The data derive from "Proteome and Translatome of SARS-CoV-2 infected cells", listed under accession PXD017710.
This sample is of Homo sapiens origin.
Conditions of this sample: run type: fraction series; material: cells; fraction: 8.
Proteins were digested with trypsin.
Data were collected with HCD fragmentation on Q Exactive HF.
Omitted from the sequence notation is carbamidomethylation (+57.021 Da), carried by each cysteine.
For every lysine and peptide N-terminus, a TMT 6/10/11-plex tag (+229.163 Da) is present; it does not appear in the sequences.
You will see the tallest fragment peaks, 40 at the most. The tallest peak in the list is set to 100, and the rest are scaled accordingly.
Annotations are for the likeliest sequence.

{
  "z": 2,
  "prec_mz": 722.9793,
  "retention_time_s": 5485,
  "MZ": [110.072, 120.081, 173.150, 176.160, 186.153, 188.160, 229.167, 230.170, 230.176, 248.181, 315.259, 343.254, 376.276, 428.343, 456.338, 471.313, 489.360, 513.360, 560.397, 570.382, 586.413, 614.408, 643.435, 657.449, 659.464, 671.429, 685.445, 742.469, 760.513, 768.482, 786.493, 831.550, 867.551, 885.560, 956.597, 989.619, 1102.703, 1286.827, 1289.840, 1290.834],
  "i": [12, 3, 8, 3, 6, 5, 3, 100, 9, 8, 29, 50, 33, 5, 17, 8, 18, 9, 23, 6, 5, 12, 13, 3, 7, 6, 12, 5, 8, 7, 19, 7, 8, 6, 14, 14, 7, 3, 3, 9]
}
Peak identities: 230.170 -> cleaved tag; 315.259 -> a1; 343.254 -> b1; 376.276 -> y1; 428.343 -> a2; 456.338 -> b2; 489.360 -> y2; 513.360 -> b3; 560.397 -> y3; 586.413 -> a4; 614.408 -> b4; 657.449 -> a5; 659.464 -> y4; 685.445 -> b5; 760.513 -> y5; 768.482 -> b6-H2O; 786.493 -> b6; 831.550 -> y6; 867.551 -> b7-H2O; 885.560 -> b7; 956.597 -> b8; 989.619 -> y8; 1102.703 -> y9
Sequence: LIGTATVALK 99%
PTMs: only the fixed ones
Chemical formula: C61[13C]8H123N13[15N]2O17
Theoretical neutral mass: 1443.9430 Da
Mass error: +0.7 ppm
Share of listed intensity explained: 79%
Bonds covered: 9 of 9
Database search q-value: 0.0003
Protein match: Myoferlin (MYOF, Q9NZM1)
Neutral mass: 1443.944 Da